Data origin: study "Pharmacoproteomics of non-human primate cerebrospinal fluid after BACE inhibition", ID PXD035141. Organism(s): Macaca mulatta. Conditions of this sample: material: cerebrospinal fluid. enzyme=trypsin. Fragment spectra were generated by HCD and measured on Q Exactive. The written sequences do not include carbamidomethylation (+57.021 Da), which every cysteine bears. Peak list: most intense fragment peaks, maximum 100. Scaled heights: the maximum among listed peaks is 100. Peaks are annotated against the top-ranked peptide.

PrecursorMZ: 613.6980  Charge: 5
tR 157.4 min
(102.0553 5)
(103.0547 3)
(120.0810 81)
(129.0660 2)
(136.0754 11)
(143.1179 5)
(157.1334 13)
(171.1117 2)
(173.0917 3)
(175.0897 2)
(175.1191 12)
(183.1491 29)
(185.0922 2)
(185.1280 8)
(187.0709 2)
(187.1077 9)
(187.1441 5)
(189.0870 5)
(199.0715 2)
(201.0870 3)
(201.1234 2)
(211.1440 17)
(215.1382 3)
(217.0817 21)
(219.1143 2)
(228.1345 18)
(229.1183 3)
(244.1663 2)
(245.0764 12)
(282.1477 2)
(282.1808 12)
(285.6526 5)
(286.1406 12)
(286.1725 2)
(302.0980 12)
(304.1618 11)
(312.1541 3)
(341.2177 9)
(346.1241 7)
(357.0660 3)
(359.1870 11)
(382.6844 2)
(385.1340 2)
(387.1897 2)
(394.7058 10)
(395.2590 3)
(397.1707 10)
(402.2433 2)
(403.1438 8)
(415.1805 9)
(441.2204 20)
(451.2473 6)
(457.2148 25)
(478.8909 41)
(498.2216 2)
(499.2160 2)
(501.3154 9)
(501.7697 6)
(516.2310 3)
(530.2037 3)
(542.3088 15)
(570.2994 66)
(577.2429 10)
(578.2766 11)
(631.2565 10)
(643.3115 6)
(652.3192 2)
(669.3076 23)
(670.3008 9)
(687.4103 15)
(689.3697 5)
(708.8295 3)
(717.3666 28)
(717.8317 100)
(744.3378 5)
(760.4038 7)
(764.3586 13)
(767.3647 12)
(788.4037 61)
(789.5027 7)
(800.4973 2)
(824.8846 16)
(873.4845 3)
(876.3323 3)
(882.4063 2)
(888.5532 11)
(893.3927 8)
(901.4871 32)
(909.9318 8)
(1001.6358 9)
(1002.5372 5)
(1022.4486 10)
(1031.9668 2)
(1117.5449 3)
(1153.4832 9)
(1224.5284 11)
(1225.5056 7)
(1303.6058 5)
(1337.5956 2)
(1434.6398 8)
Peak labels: 175.12 = y1, 304.16 = y2, 441.22 = y3, 578.28 = y4, 764.36 = y5, 382.68 = y5(2+), 893.39 = y6, 1022.45 = y7, 1153.48 = y8, 577.24 = y8(2+), 1224.53 = y9, 1337.60 = y10, 669.31 = y10(2+), 717.83 = y11(2+), 478.89 = y11(3+), 767.36 = y12(2+), 824.88 = y13(2+), 909.93 = y15(2+), 1031.97 = y17(2+), 457.21 = b4, 570.30 = b5, 285.65 = b5(2+), 717.37 = b6, 359.19 = b6(2+), 788.40 = b7, 394.71 = b7(2+), 901.49 = b8, 451.25 = b8(2+), 1002.54 = b9, 501.77 = b9(2+), 652.32 = b12(2+), 708.83 = y11-H2O(2+), 643.31 = b12-H2O(2+), 689.37 = a6, 760.40 = a7, 143.12 = int. GL-CO, 157.13 = int. AI-CO, 171.11 = int. GL, 183.15 = int. PL-CO, 185.13 = int. AI, 187.07 = int. GE, 187.14 = int. IT-CO, 189.09 = int. TD-CO, 199.07 = int. TD-H2O, 201.12 = int. LD-CO, 211.14 = int. PL, 215.14 = int. IT, 217.08 = int. TD, 219.11 = int. FA, 228.13 = int. NL, 229.12 = int. LD, 245.08 = int. DE, 282.18 = int. PLA, 286.14 = int. GLD, 302.10 = int. DEG, 312.15 = int. DVP, 346.12 = int. TDE, 403.14 = int. TDEG, 415.18 = int. DEGL, 102.06 = imm. E, 120.08 = imm. F
Interpretation: RGENLFAITDEGLDVPLAMEEWHHER, almost certain, 99%
Molecular formula: C134H202N38O43S
Intensity explained: 81%
Bonds covered: 21 of 25
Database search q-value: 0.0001
Precursor neutral mass: 3063.454 Da
Residues the ladder does not order: R1-N4, D10-E11